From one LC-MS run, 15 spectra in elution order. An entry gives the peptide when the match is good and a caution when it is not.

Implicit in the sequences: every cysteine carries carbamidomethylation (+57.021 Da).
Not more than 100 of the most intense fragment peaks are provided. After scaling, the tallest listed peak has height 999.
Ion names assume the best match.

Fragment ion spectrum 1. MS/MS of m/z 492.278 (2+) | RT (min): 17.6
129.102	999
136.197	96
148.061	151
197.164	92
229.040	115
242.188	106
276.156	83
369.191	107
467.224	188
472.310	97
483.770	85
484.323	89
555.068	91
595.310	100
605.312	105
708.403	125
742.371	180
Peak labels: 148.061 -> y1; 276.156 -> y2; 605.312 -> y5; 742.371 -> y6; 242.188 -> b2; 595.310 -> b5; 708.403 -> b6; 483.770 -> precursor-NH3++; 467.224 -> int(LHSE)
Peptide: KLHSEIKE 99%
Elemental formula: C43H74N12O14
Source protein: Early endosome antigen 1 (EEA1, Q15075)
Measured neutral mass: 982.541 Da
Residues whose order the peaks leave open: K1-L2, S4-E5

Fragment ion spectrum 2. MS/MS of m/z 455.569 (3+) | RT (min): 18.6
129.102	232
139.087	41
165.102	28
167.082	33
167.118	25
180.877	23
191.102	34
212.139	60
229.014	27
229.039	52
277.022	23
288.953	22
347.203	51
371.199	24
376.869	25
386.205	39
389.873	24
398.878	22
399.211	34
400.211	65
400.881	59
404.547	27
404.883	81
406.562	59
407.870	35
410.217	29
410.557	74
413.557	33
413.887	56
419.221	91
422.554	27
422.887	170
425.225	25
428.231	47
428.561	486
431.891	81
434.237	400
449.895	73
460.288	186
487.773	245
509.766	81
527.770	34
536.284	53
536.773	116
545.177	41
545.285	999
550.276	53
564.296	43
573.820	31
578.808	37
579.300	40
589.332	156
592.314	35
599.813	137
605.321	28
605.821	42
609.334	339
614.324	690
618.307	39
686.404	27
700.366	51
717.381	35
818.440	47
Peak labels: 191.102 -> y2; 347.203 -> y3; 460.288 -> y4; 589.332 -> y5; 717.381 -> y6; 818.440 -> y7; 487.773 -> y8++; 545.285 -> y9++; 609.334 -> y10++; 165.102 -> y3-H2O++; 700.366 -> y6-NH3; 536.284 -> y9-H2O++; 536.773 -> y9-NH3++; 212.139 -> b2-CH4SO; 434.237 -> precursor-CH4SO+++; 449.895 -> precursor-NH3+++
Peptide: M[+15.9949]KDRTQELRTA 99%
Elemental formula: C54H97N19O20S
Source protein: Syntaxin-1A (STX1A, Q16623)
Measured neutral mass: 1363.685 Da
Residues whose order the peaks leave open: T10-A11

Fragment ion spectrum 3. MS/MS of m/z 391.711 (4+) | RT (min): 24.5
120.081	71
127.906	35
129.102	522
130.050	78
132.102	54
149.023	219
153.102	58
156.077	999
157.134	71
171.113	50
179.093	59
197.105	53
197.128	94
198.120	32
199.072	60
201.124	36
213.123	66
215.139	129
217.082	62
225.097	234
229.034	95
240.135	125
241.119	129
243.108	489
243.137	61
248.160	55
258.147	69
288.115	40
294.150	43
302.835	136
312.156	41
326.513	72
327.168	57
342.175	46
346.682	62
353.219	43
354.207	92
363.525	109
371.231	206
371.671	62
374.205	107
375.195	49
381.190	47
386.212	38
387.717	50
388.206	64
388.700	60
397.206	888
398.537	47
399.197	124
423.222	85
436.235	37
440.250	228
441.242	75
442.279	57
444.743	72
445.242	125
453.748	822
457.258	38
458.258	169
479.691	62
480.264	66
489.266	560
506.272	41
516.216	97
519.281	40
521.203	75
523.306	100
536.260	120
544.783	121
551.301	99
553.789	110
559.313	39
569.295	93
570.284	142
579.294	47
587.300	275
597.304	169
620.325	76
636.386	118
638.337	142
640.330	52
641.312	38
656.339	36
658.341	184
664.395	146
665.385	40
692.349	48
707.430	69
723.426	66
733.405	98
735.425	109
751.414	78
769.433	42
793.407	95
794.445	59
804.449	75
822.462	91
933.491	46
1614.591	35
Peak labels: 156.077 -> y1; 243.108 -> y2; 342.175 -> y3; 399.197 -> y4; 536.260 -> y5; 692.349 -> y6; 346.682 -> y6++; 793.407 -> y7; 397.206 -> y7++; 453.748 -> y8++; 302.835 -> y8+++; 489.266 -> y9++; 326.513 -> y9+++; 553.789 -> y10++; 597.304 -> y11++; 398.537 -> y11+++; 436.235 -> y12+++; 258.147 -> b2; 371.231 -> b3; 458.258 -> b4; 587.300 -> b5; 294.150 -> b5++; 658.341 -> b6; 386.212 -> b7++; 441.242 -> b12+++; 225.097 -> y2-H2O; 381.190 -> y4-H2O; 388.206 -> y7-H2O++; 388.700 -> y7-NH3++; 444.743 -> y8-H2O++; 445.242 -> y8-NH3++; 480.264 -> y9-H2O++; 544.783 -> y10-H2O++; 240.135 -> b2-H2O; 241.119 -> b2-NH3; 353.219 -> b3-H2O; 354.207 -> b3-NH3; 440.250 -> b4-H2O; 569.295 -> b5-H2O; 570.284 -> b5-NH3; 640.330 -> b6-H2O; 641.312 -> b6-NH3; 506.272 -> b9-NH3++; 197.128 -> int(LT-H2O); 199.072 -> int(SE-H2O); 201.124 -> int(LS); 215.139 -> int(LT); 217.082 -> int(SE); 442.279 -> int(ALTR)
Peptide: KELSEALTRHGVSH 99%
Elemental formula: C66H110N22O22
Source protein: Glycine--tRNA ligase (GARS1, P41250)
Measured neutral mass: 1562.815 Da
Residues whose order the peaks leave open: K1-E2

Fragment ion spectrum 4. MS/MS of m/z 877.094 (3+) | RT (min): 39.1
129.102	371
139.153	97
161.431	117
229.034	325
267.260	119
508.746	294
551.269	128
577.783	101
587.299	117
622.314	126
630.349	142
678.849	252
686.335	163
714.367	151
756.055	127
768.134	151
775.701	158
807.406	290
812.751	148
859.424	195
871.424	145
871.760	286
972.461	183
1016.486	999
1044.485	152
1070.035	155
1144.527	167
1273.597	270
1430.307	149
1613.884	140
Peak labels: 630.349 -> y6; 1016.486 -> y9; 508.746 -> y9++; 1144.527 -> y10; 1273.597 -> y11; 551.269 -> b9++; 622.314 -> b11++; 678.849 -> b12++; 807.406 -> b14++; 577.783 -> b10-H2O++; 871.424 -> precursor-NH3+++; 871.760 -> precursor-NH3+++ iso1
Peptide: KEEKEAEEKAALEQPCEGSLTRP 90%
Elemental formula: C109H181N31O42S
Source protein: Complexin-2 (CPLX2, Q6PUV4)
Measured neutral mass: 2628.260 Da
Residues whose order the peaks leave open: K1-K9, P15-E17, G18-P23

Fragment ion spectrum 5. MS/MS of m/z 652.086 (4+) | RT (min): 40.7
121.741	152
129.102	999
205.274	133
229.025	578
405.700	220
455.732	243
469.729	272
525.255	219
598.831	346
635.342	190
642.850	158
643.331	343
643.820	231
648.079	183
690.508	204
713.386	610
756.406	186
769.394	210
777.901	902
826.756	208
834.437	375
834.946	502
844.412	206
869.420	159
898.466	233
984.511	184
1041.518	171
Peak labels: 635.342 -> y11++; 713.386 -> y13++; 777.901 -> y14++; 834.437 -> y15++; 898.466 -> y16++; 984.511 -> y18++; 525.255 -> b4; 405.700 -> b7++; 469.729 -> b8++; 769.394 -> y14-NH3++; 834.946 -> y15++ iso1
Peptide: KVCHLGDQLEGVNTPRQRAVEAQ 90%
Elemental formula: C108H181N37O36S
Source protein: Exocyst complex component 5 (EXOC5, O00471)
Measured neutral mass: 2604.315 Da
Residues whose order the peaks leave open: K1-H4, G6-D7, G11-V12, N13-Q23

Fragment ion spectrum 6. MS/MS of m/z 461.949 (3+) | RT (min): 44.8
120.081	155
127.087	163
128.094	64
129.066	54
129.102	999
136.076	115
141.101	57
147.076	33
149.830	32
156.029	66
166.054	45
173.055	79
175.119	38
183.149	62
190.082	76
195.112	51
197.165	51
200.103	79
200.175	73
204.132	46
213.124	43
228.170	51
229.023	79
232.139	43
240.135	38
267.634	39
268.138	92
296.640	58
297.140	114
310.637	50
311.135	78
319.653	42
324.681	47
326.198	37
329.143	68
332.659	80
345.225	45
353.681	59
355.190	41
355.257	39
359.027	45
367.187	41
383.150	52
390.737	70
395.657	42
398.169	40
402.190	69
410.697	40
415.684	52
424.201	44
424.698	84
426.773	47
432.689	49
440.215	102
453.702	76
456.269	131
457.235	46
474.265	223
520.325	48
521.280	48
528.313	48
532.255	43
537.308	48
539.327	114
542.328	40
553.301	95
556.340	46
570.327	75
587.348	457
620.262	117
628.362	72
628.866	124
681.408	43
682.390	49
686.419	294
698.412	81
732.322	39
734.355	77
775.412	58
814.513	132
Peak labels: 345.225 -> y3; 474.265 -> y4; 587.348 -> y5; 686.419 -> y6; 814.513 -> y7; 628.362 -> y11++; 457.235 -> b4; 570.327 -> b5; 698.412 -> b6; 240.135 -> b2-H2O; 440.215 -> b4-NH3; 553.301 -> b5-NH3; 390.737 -> b7-NH3++; 542.328 -> a5; 456.269 -> precursor-NH3+++; 311.135 -> int(EAQ-H2O); 329.143 -> int(EAQ)
Peptide: KEAQIKVLEGRL 99%
Elemental formula: C61H110N18O18
Source protein: Kinesin-like protein KIF21A (KIF21A, Q7Z4S6)
Measured neutral mass: 1382.825 Da
Residues whose order the peaks leave open: E2-Q4, G10-L12

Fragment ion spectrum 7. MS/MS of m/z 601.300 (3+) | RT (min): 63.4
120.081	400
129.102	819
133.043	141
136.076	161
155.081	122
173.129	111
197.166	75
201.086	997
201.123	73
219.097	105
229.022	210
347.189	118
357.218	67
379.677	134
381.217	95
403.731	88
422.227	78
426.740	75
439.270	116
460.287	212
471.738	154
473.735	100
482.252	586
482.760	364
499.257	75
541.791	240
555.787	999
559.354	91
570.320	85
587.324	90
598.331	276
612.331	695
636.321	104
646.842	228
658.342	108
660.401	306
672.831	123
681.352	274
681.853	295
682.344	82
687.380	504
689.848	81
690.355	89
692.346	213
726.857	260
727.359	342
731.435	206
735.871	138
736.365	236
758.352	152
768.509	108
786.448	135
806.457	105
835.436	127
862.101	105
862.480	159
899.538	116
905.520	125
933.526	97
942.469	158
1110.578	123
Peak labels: 219.097 -> y2; 835.436 -> b8; 482.252 -> b9++; 1110.578 -> b10; 555.787 -> b10++; 612.331 -> b11++; 692.346 -> b12++; 735.871 -> b13++; 201.086 -> y2-H2O; 681.352 -> b7-NH3; 473.735 -> b9-NH3++; 726.857 -> b13-H2O++; 727.359 -> b13-NH3++; 173.129 -> int(SI-CO); 201.123 -> int(SI); 120.081 -> F immonium; 133.043 -> C(cam) immonium
Peptide: KAALQEGHQFLCSIEA 90%
Elemental formula: C78H124N22O25S
Source protein: Bis(5'-nucleosyl)-tetraphosphatase [asymmetrical] (NUDT2, P50583)
Measured neutral mass: 1800.878 Da
Residues whose order the peaks leave open: K1-H8, E15-A16
Apparently also in the isolation window: KAQIHDLVLVGGSTRIP (3+, m/z 602.02): 687.380 -> y7; 786.448 -> y8; 806.457 -> b7; 905.520 -> b8

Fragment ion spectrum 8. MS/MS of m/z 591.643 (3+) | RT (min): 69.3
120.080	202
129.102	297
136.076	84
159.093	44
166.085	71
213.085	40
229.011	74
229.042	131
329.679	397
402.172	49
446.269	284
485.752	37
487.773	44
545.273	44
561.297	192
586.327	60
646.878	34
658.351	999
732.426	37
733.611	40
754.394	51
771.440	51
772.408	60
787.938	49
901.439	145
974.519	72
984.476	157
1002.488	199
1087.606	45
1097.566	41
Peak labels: 446.269 -> y4; 561.297 -> y5; 658.351 -> y6; 329.679 -> y6++; 771.440 -> y7; 901.439 -> b8; 1002.488 -> b9; 984.476 -> b9-H2O; 1097.566 -> b10-H2O; 213.085 -> int(PD); 159.093 -> W immonium
Peptide: KITGWGEETLPDGRTL 90%
Elemental formula: C78H125N21O26
Source protein: Tubulointerstitial nephritis antigen-like (TINAGL1, Q9GZM7)
Measured neutral mass: 1771.907 Da
Residues whose order the peaks leave open: K1-E8, G13-L16

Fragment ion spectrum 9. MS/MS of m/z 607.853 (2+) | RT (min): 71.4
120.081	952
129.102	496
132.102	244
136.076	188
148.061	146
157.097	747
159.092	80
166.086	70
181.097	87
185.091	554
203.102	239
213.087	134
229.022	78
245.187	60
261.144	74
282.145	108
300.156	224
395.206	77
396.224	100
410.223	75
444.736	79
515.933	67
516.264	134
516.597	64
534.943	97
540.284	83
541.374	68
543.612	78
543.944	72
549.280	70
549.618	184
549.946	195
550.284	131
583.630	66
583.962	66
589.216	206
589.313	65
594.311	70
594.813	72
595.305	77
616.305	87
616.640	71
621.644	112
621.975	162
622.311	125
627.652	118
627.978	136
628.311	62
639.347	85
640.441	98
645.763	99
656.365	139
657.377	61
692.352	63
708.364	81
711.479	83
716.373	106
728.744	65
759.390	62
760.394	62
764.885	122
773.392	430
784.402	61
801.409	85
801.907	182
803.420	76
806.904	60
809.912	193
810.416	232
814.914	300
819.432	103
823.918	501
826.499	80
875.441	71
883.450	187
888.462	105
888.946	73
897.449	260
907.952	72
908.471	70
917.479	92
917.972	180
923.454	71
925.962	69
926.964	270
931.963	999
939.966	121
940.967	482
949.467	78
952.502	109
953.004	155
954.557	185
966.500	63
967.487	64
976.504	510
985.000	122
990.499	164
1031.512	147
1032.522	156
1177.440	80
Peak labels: 148.061 -> y1; 261.144 -> y2; 541.374 -> b5; 640.441 -> b6; 711.479 -> b7; 826.499 -> b8; 954.557 -> b9
Peptide: KLVSIVADQLE 90%
Elemental formula: C54H95N13O18
Source protein: UDP-N-acetylglucosamine--peptide N-acetylglucosaminyltransferase 110 kDa subunit (OGT, O15294)
Measured neutral mass: 1213.691 Da
Residues whose order the peaks leave open: K1-I5

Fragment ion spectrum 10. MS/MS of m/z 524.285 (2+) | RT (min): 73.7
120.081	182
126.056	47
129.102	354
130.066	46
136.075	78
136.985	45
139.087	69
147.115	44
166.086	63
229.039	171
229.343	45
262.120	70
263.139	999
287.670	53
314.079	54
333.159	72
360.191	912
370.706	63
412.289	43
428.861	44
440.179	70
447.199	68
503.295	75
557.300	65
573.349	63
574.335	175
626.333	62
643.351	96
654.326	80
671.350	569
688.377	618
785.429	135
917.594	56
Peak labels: 166.086 -> y1; 263.139 -> y2; 360.191 -> y3; 503.295 -> b4; 574.335 -> b5; 287.670 -> b5++; 688.377 -> b6; 785.429 -> b7; 671.350 -> b6-NH3; 262.120 -> int(NF); 447.199 -> int(NFAN); 120.081 -> F immonium
Peptide: KLNFANPPF 99%
Elemental formula: C51H74N12O12
Source protein: Dual specificity mitogen-activated protein kinase kinase 4 (MAP2K4, P45985)
Measured neutral mass: 1046.555 Da
Residues whose order the peaks leave open: K1-F4

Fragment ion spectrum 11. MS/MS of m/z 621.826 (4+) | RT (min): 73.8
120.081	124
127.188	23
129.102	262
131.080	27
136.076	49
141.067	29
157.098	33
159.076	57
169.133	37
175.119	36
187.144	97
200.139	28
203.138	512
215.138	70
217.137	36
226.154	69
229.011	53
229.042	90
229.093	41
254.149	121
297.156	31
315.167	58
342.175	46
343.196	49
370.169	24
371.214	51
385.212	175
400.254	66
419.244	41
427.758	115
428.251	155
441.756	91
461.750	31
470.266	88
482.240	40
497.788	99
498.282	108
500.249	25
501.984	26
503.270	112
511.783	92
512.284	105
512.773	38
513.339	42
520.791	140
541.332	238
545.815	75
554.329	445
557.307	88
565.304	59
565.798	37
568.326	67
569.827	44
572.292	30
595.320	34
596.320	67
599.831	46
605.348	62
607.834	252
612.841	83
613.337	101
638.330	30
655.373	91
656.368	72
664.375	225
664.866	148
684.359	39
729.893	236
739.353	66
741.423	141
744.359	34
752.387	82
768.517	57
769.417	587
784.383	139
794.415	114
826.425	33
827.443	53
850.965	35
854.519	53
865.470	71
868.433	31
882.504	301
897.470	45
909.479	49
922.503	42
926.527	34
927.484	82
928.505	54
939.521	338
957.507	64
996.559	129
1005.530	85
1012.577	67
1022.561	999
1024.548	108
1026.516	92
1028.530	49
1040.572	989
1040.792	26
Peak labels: 175.119 -> y1; 557.307 -> y10++; 607.834 -> y11++; 664.375 -> y12++; 729.893 -> y13++; 794.415 -> y14++; 850.965 -> y15++; 638.330 -> y17+++; 752.387 -> y21+++; 400.254 -> b4; 784.383 -> b8; 897.470 -> b9; 1026.516 -> b10; 655.373 -> y12-H2O++
Peptide: KTAVDGPDLEMLTGQERVALANR 90%
Elemental formula: C104H178N32O36S
Source protein: Peptidyl-prolyl cis-trans isomerase FKBP8 (FKBP8, Q14318)
Measured neutral mass: 2483.275 Da
Residues whose order the peaks leave open: K1-T2, A3-V4, D5-G6, P7-D8, G14-N22
Apparently also in the isolation window: KADLINNLGTIA (2+, m/z 621.86): 200.139 -> b2; 203.138 -> y2; 315.167 -> b3; 428.251 -> b4; 541.332 -> b5; 769.417 -> b7; 882.504 -> b8; 939.521 -> b9; 1040.572 -> b10

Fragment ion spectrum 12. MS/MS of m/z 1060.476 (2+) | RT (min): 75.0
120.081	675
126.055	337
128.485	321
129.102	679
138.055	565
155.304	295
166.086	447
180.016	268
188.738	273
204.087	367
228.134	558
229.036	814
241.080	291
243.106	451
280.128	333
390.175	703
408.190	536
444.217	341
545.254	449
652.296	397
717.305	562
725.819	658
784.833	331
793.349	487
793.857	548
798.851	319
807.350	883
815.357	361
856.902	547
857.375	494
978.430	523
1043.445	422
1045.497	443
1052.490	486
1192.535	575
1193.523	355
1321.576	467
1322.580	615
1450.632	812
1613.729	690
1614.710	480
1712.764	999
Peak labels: 166.086 -> y1; 280.128 -> y2; 408.190 -> y3; 444.217 -> b4; 545.254 -> b5; 1045.497 -> b9; 1192.535 -> b10; 1321.576 -> b11; 1450.632 -> b12; 725.819 -> b12++; 807.350 -> b13++; 1712.764 -> b14; 856.902 -> b14++; 390.175 -> y3-H2O; 652.296 -> b11-H2O++; 717.305 -> b12-NH3++; 798.851 -> b13-NH3++; 228.134 -> int(VQ); 243.106 -> int(QN); 120.081 -> F immonium; 1322.580 -> b11 iso1
Peptide: KADETKDEQFEEYVQNF 99%
Elemental formula: C93H134N22O35
Source protein: Amphiphysin (AMPH, P49418)
Measured neutral mass: 2118.937 Da
Residues whose order the peaks leave open: K1-E4, K6-Q9

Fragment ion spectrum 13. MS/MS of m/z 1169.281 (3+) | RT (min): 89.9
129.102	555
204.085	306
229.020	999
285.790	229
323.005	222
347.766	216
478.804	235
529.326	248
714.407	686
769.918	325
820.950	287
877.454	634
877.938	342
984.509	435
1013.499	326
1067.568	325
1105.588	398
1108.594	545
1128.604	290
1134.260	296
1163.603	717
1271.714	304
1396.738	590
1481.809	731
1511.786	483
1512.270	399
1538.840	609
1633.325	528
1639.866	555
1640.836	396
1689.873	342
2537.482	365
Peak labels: 714.407 -> y7; 1108.594 -> y10; 1481.809 -> y13; 1538.840 -> y14; 769.918 -> y14++; 1639.866 -> y15; 1511.786 -> y28++; 877.454 -> b16++; 984.509 -> b18++; 1396.738 -> b25++; 1163.603 -> precursor-NH3+++
Peptide: KLLEGEETRFSTFAGSITGPLYTHRPPITISS 60%
Measured neutral mass: 3504.821 Da

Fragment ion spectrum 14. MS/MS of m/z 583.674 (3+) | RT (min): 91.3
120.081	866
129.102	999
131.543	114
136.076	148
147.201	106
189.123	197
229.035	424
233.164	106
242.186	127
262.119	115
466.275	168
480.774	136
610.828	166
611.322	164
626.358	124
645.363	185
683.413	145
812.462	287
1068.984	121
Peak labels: 189.123 -> y2; 683.413 -> b6; 812.462 -> b7; 610.828 -> b10++; 120.081 -> F immonium
Peptide: KRLGLDEFNFIKVLG 90%
Elemental formula: C82H133N21O21
Source protein: Protein kinase C epsilon type (PRKCE, Q02156)
Measured neutral mass: 1748.000 Da
Residues whose order the peaks leave open: K1-D6, F8-F10, I11-V13, L14-G15

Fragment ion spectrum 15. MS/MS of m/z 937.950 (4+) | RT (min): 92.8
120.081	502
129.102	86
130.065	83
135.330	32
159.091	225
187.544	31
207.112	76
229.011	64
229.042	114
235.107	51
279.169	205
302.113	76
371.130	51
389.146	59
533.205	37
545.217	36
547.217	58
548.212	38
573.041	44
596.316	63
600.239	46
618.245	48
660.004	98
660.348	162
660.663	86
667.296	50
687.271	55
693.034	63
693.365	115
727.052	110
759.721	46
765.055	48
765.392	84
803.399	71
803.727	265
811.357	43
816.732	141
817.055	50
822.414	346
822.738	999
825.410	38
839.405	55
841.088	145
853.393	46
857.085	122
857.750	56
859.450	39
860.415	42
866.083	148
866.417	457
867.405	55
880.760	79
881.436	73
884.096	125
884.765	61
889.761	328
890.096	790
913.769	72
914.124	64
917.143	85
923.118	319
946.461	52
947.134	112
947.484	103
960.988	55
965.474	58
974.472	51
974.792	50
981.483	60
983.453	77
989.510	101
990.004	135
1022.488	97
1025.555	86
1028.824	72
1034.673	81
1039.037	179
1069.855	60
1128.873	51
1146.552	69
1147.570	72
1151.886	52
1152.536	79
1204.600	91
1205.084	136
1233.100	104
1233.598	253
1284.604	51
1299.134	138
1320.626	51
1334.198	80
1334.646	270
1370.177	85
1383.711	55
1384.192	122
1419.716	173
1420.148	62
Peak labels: 279.169 -> y2; 667.296 -> y5; 811.357 -> y7; 983.453 -> y9; 1284.604 -> y12; 596.316 -> b12++; 960.988 -> b18++; 989.510 -> b19++; 660.004 -> b19+++; 1039.037 -> b20++; 693.034 -> b20+++; 765.055 -> b22+++; 1204.600 -> b23++; 803.399 -> b23+++; 1233.100 -> b24++; 822.414 -> b24+++; 866.083 -> b25+++; 889.761 -> b26+++; 946.461 -> b28+++; 389.146 -> int(SWD); 120.081 -> F immonium; 159.091 -> W immonium; 693.365 -> b20+++ iso1; 765.392 -> b22+++ iso1; 890.096 -> b26+++ iso1; 990.004 -> b19++ iso1; 1233.598 -> b24++ iso1
Peptide: KADRAGVLAGHDNRVSCLGVTDDGMAVATGSWDSFL 90%
Elemental formula: C158H250N48O54S2
Source protein: Guanine nucleotide-binding protein G(I)/G(S)/G(T) subunit beta-1 (GNB1, P62873)
Measured neutral mass: 3747.771 Da
Residues whose order the peaks leave open: K1-D12, N13-L18, T21-D22, G30-S31, W32-S34, F35-L36

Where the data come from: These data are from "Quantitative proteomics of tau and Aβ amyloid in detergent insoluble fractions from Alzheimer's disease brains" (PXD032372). Sampled organism(s): Homo sapiens. Sarkosyl-insoluble pellets from frontal cortex of Alzheimer's disease brains were analysed by quantitative proteomics to measure amyloid-beta and tau peptides and their modifications. All runs are from AD brains; there is no control group. The proteins had been digested by Lys-N. Fragment spectra were generated by HCD and measured on Orbitrap Eclipse.